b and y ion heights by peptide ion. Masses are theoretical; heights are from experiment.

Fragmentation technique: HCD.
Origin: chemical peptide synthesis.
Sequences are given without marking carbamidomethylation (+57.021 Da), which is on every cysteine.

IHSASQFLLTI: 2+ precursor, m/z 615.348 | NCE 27
| 132.1019 | 0.18 | <y1>
| 233.1496 | 1.00 | <y2>
| 251.1503 | 0.14 | <b2>
| 346.2336 | 0.09 | <y3>
| 386.1928 | 0.14 | <b7^2>
| 442.7349 | 0.38 | <b8^2>
| 499.2769 | 0.15 | <b9^2>
| 549.8007 | 0.34 | <b10^2>
| 624.3100 | 0.16 | <b6>
| 771.3784 | 0.52 | <b7>
| 884.4625 | 0.98 | <b8>
| 979.5459 | 0.07 | <y9>
| 997.5466 | 0.90 | <b9>
| 1098.5942 | 0.09 | <b10>

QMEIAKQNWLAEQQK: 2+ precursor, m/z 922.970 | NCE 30
| 147.1128 | 0.15 | <y1>
| 260.1064 | 0.56 | <b2>
| 275.1714 | 0.31 | <y2>
| 389.1489 | 0.99 | <b3>
| 403.2299 | 0.31 | <y3>
| 502.2330 | 0.28 | <b4>
| 532.2725 | 0.55 | <y4>
| 573.2701 | 0.22 | <b5>
| 603.3097 | 1.00 | <y5>
| 636.8384 | 0.16 | <y10^2>
| 672.3569 | 0.09 | <y11^2>
| 701.3651 | 0.05 | <b6>
| 716.3937 | 0.51 | <y6>
| 728.8990 | 0.16 | <y12^2>
| 793.4203 | 0.32 | <y13^2>
| 829.4236 | 0.13 | <b7>
| 849.9171 | 0.06 | <b14^2>
| 858.9406 | 0.14 | <y14^2>
| 902.4730 | 0.31 | <y7>
| 1016.5160 | 0.55 | <y8>
| 1129.5459 | 0.05 | <b9>
| 1144.5746 | 0.64 | <y9>
| 1242.6300 | 0.05 | <b10>
| 1272.6696 | 0.58 | <y10>
| 1313.6671 | 0.10 | <b11>
| 1343.7067 | 0.66 | <y11>
| 1442.7097 | 0.05 | <b12>
| 1456.7906 | 0.18 | <y12>
| 1585.8333 | 0.15 | <y13>

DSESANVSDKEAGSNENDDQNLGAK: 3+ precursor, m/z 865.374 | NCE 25
| 147.1128 | 0.24 | <y1>
| 203.0663 | 0.43 | <b2>
| 218.1499 | 0.18 | <y2>
| 275.1714 | 1.00 | <y3>
| 315.6821 | 0.01 | <y6^2>
| 332.1089 | 0.39 | <b3>
| 388.2554 | 0.28 | <y4>
| 419.1409 | 0.36 | <b4>
| 430.7090 | 0.01 | <y8^2>
| 487.7305 | 0.08 | <y9^2>
| 490.1780 | 0.22 | <b5>
| 502.2984 | 0.26 | <y5>
| 517.2253 | 0.02 | <b10^2>
| 552.2518 | 0.06 | <y10^2>
| 581.7466 | 0.09 | <b11^2>
| 604.2209 | 0.24 | <b6>
| 609.2733 | 0.17 | <y11^2>
| 617.2651 | 0.07 | <b12^2>
| 630.3569 | 0.24 | <y6>
| 645.7759 | 0.08 | <b13^2>
| 652.7893 | 0.09 | <y12^2>
| 681.3000 | 0.14 | <y13^2>
| 689.2919 | 0.07 | <b14^2>
| 703.2893 | 0.56 | <b7>
| 716.8186 | 0.09 | <y14^2>
| 745.3839 | 0.31 | <y7>
| 781.3399 | 0.03 | <y15^2>
| 790.3214 | 0.06 | <b8>
| 810.8347 | 0.20 | <b16^2>
| 845.3874 | 0.13 | <y16^2>
| 860.4108 | 0.48 | <y8>
| 867.8561 | 0.01 | <b17^2>
| 902.9008 | 0.14 | <y17^2>
| 905.3483 | 0.03 | <b9>
| 925.3696 | 0.02 | <b18^2>
| 946.4169 | 0.97 | <y18^2>
| 974.4537 | 0.63 | <y9>
| 995.9510 | 0.31 | <y19^2>
| 1033.4432 | 0.03 | <b10>
| 1052.9725 | 0.58 | <y20^2>
| 1088.4911 | 0.35 | <y21^2>
| 1103.4963 | 0.23 | <y10>
| 1132.0071 | 0.44 | <y22^2>
| 1160.4758 | 0.06 | <b22^2>
| 1162.4858 | 0.12 | <b11>
| 1188.9866 | 0.02 | <b23^2>
| 1196.5284 | 0.07 | <y23^2>
| 1217.5393 | 0.14 | <y11>
| 1233.5229 | 0.15 | <b12>
| 1290.5444 | 0.09 | <b13>
| 1304.5713 | 0.05 | <y12>
| 1361.5928 | 0.14 | <y13>
| 1377.5764 | 0.05 | <b14>
| 1432.6299 | 0.05 | <y14>
| 1491.6194 | 0.02 | <b15>
| 1561.6725 | 0.02 | <y15>
| 1620.6620 | 0.01 | <b16>

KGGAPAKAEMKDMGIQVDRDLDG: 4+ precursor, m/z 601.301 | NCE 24
| 191.0663 | 0.32 | <y2>
| 305.6872 | 0.04 | <b7^2>
| 341.2057 | 0.05 | <b8^2>
| 395.1905 | 0.17 | <y7^2>
| 405.7271 | 0.04 | <b9^2>
| 458.2286 | 0.08 | <b14^3>
| 459.2198 | 0.29 | <y8^2>
| 471.2473 | 0.08 | <b10^2>
| 482.2722 | 0.20 | <b6>
| 495.9232 | 0.41 | <b15^3>
| 538.6094 | 1.00 | <b16^3>
| 571.6323 | 0.32 | <b17^3>
| 575.2784 | 0.06 | <y5>
| 598.2783 | 0.06 | <y16^3>
| 609.9745 | 0.12 | <b18^3>
| 610.3671 | 0.07 | <b7>
| 658.3285 | 0.06 | <b13^2>
| 662.0083 | 0.08 | <b19^3>
| 686.8392 | 0.30 | <b14^2>
| 690.3053 | 0.58 | <y6>
| 700.3506 | 0.12 | <b20^3>
| 738.0453 | 0.62 | <b21^3>
| 743.3812 | 0.82 | <b15^2>
| 758.7000 | 0.60 | <y22^3>
| 776.3876 | 0.36 | <b22^3>
| 789.3737 | 0.82 | <y7>
| 807.4105 | 0.26 | <b16^2>
| 861.3953 | 0.12 | <y15^2>
| 896.9138 | 0.20 | <y16^2>
| 917.4323 | 0.45 | <y8>

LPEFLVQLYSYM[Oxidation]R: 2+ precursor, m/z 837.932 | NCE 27
| 175.1190 | 0.04 | <y1>
| 211.1441 | 0.20 | <b2>
| 340.1867 | 0.26 | <b3>
| 485.2177 | 0.06 | <y3>
| 487.2551 | 0.52 | <b4>
| 572.2497 | 0.32 | <y4>
| 600.3392 | 0.36 | <b5>
| 668.3419 | 0.04 | <y10^2>
| 699.4076 | 0.36 | <b6>
| 735.3130 | 0.68 | <y5>
| 781.3896 | 0.70 | <y12^2>
| 827.4662 | 0.24 | <b7>
| 848.3971 | 0.48 | <y6>
| 940.5502 | 0.11 | <b8>
| 976.4557 | 1.00 | <y7>
| 1075.5240 | 0.78 | <y8>
| 1103.6135 | 0.04 | <b9>
| 1188.6082 | 0.42 | <y9>
| 1335.6765 | 0.28 | <y10>
| 1464.7191 | 0.24 | <y11>

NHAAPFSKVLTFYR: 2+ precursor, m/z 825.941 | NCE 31
| 175.1190 | 0.05 | <y1>
| 252.1091 | 0.73 | <b2>
| 323.1462 | 0.65 | <b3>
| 338.1823 | 0.02 | <y2>
| 394.1833 | 0.53 | <b4>
| 485.2507 | 0.02 | <y3>
| 586.2984 | 0.04 | <y4>
| 629.3531 | 0.09 | <y10^2>
| 638.3045 | 0.01 | <b6>
| 664.8717 | 0.04 | <y11^2>
| 699.3824 | 0.05 | <y5>
| 700.3903 | 0.08 | <y12^2>
| 725.3365 | 0.01 | <b7>
| 768.9197 | 0.13 | <y13^2>
| 798.4509 | 0.07 | <y6>
| 853.4315 | 0.01 | <b8>
| 926.5458 | 0.04 | <y7>
| 952.4999 | 0.01 | <b9>
| 1013.5778 | 0.06 | <y8>
| 1065.5840 | 0.01 | <b10>
| 1160.6462 | 0.04 | <y9>
| 1166.6317 | 0.01 | <b11>
| 1257.6990 | 1.00 | <y10>
| 1328.7361 | 0.40 | <y11>
| 1399.7732 | 0.34 | <y12>

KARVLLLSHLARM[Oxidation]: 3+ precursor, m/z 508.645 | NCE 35
| 166.0532 | 0.84 | <y1>
| 197.0994 | 0.08 | <y3^2>
| 200.1394 | 0.02 | <b2>
| 284.7001 | 0.17 | <b5^2>
| 322.1709 | 0.54 | <y5^2>
| 341.2421 | 0.46 | <b6^2>
| 356.2405 | 0.04 | <b3>
| 365.6869 | 0.31 | <y6^2>
| 393.1915 | 0.57 | <y3>
| 397.7842 | 0.26 | <b7^2>
| 422.2289 | 0.12 | <y7^2>
| 441.3002 | 0.13 | <b8^2>
| 455.3089 | 0.05 | <b4>
| 506.2755 | 1.00 | <y4>
| 509.8297 | 0.32 | <b9^2>
| 566.3717 | 0.12 | <b10^2>
| 568.3929 | 0.31 | <b5>
| 601.8903 | 0.13 | <b11^2>
| 643.3344 | 0.36 | <y5>
| 681.4770 | 0.70 | <b6>
| 730.3665 | 0.36 | <y6>
| 794.5611 | 0.33 | <b7>
| 843.4506 | 0.08 | <y7>
| 881.5931 | 0.33 | <b8>

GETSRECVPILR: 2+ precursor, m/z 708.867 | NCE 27
| 175.1190 | 0.67 | <y1>
| 187.0713 | 0.09 | <b2>
| 288.2030 | 0.06 | <y2>
| 498.3398 | 0.28 | <y4>
| 508.7269 | 0.08 | <b9^2>
| 521.7949 | 0.04 | <y8^2>
| 531.2521 | 0.12 | <b5>
| 615.8348 | 1.00 | <y10^2>
| 660.2947 | 0.14 | <b6>
| 757.4389 | 0.17 | <y6>
| 820.3254 | 0.07 | <b7>
| 886.4815 | 0.15 | <y7>
| 919.3938 | 0.28 | <b8>
| 1129.5306 | 0.19 | <b10>
| 1242.6147 | 0.37 | <b11>

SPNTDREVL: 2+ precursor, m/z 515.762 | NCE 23
| 132.1019 | 0.17 | <y1>
| 185.0921 | 0.19 | <b2>
| 231.1703 | 0.06 | <y2>
| 299.1350 | 0.03 | <b3>
| 336.1590 | 0.01 | <b6^2>
| 360.2129 | 0.01 | <y3>
| 400.1827 | 0.07 | <b4>
| 400.6803 | 0.18 | <b7^2>
| 423.7194 | 0.10 | <y7^2>
| 450.2145 | 1.00 | <b8^2>
| 472.2458 | 0.66 | <y8^2>
| 515.2096 | 0.03 | <b5>
| 631.3409 | 0.16 | <y5>
| 671.3107 | 0.02 | <b6>
| 732.3887 | 0.22 | <y6>
| 800.3533 | 0.20 | <b7>
| 846.4316 | 0.38 | <y7>
| 899.4218 | 0.22 | <b8>
| 943.4843 | 0.02 | <y8>

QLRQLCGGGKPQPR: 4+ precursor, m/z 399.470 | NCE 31
| 175.1190 | 0.10 | <y1>
| 228.1380 | 0.01 | <y6^3>
| 242.1499 | 0.01 | <b2>
| 247.1452 | 0.01 | <y7^3>
| 249.1452 | 0.13 | <y4^2>
| 272.1717 | 0.19 | <y2>
| 313.1927 | 0.03 | <y5^2>
| 319.4959 | 0.01 | <y9^3>
| 341.7034 | 0.01 | <y6^2>
| 370.2141 | 0.07 | <y7^2>
| 398.2510 | 0.07 | <b3>
| 398.7249 | 0.35 | <y8^2>
| 399.8767 | 0.03 | <y11^3>
| 400.2303 | 0.13 | <y3>
| 451.9105 | 0.06 | <y12^3>
| 478.7402 | 0.18 | <y9^2>
| 489.6051 | 0.05 | <y13^3>
| 497.2831 | 1.00 | <y4>
| 526.3096 | 0.05 | <b4>
| 625.3780 | 0.01 | <y5>
| 639.3937 | 0.03 | <b5>
| 682.3995 | 0.03 | <y6>
| 739.4210 | 0.04 | <y7>
| 796.4424 | 0.05 | <y8>

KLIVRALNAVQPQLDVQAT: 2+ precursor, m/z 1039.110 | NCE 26
| 120.0655 | 0.03 | <y1>
| 242.1863 | 0.01 | <b2>
| 319.1612 | 0.15 | <y3>
| 355.2704 | 0.03 | <b3>
| 418.2296 | 0.05 | <y4>
| 454.3388 | 0.02 | <b4>
| 533.2566 | 0.03 | <y5>
| 539.8584 | 0.01 | <b10^2>
| 603.8877 | 0.07 | <b11^2>
| 610.4399 | 0.05 | <b5>
| 646.3406 | 0.05 | <y6>
| 652.4141 | 0.02 | <b12^2>
| 681.4770 | 0.02 | <b6>
| 716.4434 | 0.10 | <b13^2>
| 772.9854 | 0.18 | <b14^2>
| 774.3992 | 0.02 | <y7>
| 794.5611 | 0.12 | <b7>
| 830.4988 | 0.57 | <b15^2>
| 871.4520 | 0.86 | <y8>
| 880.0331 | 0.48 | <b16^2>
| 908.6040 | 0.09 | <b8>
| 944.0624 | 0.60 | <b17^2>
| 979.5809 | 0.74 | <b18^2>
| 999.5106 | 0.17 | <y9>
| 1078.7095 | 0.47 | <b10>
| 1098.5790 | 0.02 | <y10>
| 1169.6161 | 0.01 | <y11>
| 1206.7681 | 1.00 | <b11>
| 1303.8209 | 0.01 | <b12>
| 1431.8794 | 0.03 | <b13>